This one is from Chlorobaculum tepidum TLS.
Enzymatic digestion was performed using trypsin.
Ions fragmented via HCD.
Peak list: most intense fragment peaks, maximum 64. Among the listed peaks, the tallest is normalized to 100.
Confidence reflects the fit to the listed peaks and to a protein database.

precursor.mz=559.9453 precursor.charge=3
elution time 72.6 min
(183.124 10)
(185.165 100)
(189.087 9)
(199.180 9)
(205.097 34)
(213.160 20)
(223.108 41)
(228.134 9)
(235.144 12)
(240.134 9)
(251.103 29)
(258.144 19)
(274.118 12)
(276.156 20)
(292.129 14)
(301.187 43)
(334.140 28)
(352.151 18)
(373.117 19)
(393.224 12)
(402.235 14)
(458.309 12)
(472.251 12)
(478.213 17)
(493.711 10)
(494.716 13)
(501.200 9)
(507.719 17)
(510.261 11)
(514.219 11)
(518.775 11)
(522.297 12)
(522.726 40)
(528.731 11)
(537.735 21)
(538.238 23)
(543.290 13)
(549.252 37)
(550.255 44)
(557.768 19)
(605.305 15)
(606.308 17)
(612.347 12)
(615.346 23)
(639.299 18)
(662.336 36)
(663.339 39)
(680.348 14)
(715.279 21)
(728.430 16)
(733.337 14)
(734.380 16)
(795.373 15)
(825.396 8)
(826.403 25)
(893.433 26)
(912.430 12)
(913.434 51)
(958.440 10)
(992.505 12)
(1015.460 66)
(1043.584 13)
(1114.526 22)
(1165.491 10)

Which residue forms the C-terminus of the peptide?
Residue: lysine (K).

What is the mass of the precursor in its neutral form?
The m/z less the proton mass (1.00728), all multiplied by 3, is 1676.814 Da.

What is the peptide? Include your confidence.
VITSYVGYDHAGNPGK (99%)

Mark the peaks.
185.165 a2, 1015.460 y10, 301.187 y3, 549.252 y11-NH3(2+), 334.140 int. TSY-H2O, 1114.526 y11, 213.160 b2, 557.768 y11(2+), 639.299 y12(2+), 352.151 int. TSY, 795.373 y8, 680.348 y7, 733.337 y14(2+), 543.290 y6, 472.251 y5, 958.440 y9
Another precursor seems to contribute: GFSYIASDEK (2+), giving 205.097 b2, 276.156 y2, 292.129 b3, 478.213 y4, 662.336 y6, 825.396 y7, 912.430 y8